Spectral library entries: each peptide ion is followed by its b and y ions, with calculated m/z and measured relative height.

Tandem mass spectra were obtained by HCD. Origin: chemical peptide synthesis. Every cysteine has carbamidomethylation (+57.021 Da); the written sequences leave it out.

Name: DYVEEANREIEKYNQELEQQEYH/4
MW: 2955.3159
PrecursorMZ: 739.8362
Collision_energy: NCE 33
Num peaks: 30
156.077 100 y1
279.098 95 b2
319.140 45 y2
352.654 2 y5²⁺
378.166 14 b3
448.183 16 y3
473.717 1 y7²⁺
507.209 3 b4
576.241 10 y4
602.267 1 y9²⁺
704.300 13 y5
738.852 7 b12²⁺
750.686 2 y17³⁺
774.365 6 y18³⁺
794.368 2 b19³⁺
804.868 3 y12²⁺
817.379 15 y19³⁺
833.342 21 y6
860.393 30 y20³⁺
869.389 2 y13²⁺
877.405 2 b14²⁺
893.416 27 y21³⁺
946.427 15 y7
1005.956 4 b16²⁺
1075.469 7 y8
1106.475 1 b9
1203.528 2 y9
1219.559 2 b10
1317.571 2 y10
1348.602 3 b11

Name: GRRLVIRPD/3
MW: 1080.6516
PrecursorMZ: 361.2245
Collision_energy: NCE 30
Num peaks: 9
185.619 38 b3²⁺
231.098 44 y2
291.695 12 b5²⁺
348.237 19 b6²⁺
387.199 25 y3
434.772 12 y7²⁺
500.283 100 y4
599.351 31 y5
712.435 12 y6

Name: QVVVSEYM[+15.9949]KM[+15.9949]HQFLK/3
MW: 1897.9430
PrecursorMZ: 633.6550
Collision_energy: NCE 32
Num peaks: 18
147.113 52 y1
228.134 36 b2
260.197 20 y2
327.203 8 b3
407.265 20 y3
474.260 7 y7²⁺
535.324 11 y4
547.778 6 y8²⁺
629.310 23 y9²⁺
672.383 25 y5
693.831 10 y10²⁺
737.347 100 y11²⁺
786.881 62 y12²⁺
805.409 15 b7
819.418 14 y6
836.415 69 y13²⁺
947.513 10 y7
1094.549 8 y8

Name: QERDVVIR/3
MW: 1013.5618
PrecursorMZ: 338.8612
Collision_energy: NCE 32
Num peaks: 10
175.119 79 y1
194.139 1 y3²⁺
288.203 100 y2
379.238 9 y6²⁺
387.271 64 y3
443.759 11 y7²⁺
486.340 15 y4
529.237 10 b4
601.367 9 y5
628.305 2 b5

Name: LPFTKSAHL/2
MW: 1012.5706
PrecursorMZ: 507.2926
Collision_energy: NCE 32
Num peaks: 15
132.102 2 y1
211.144 12 b2
269.161 15 y2
328.690 1 y6²⁺
340.198 5 y3
358.213 2 b3
402.224 10 y7²⁺
427.230 10 y4
441.745 20 b8²⁺
450.751 100 y8²⁺
555.325 11 y5
656.373 35 y6
803.441 37 y7
882.483 3 b8
900.494 14 y8

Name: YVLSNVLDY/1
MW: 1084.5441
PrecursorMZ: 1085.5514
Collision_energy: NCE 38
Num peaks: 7
182.081 4 y1
263.139 100 b2
297.108 7 y2
376.223 20 b3
463.255 7 b4
577.298 6 b5
676.366 5 b6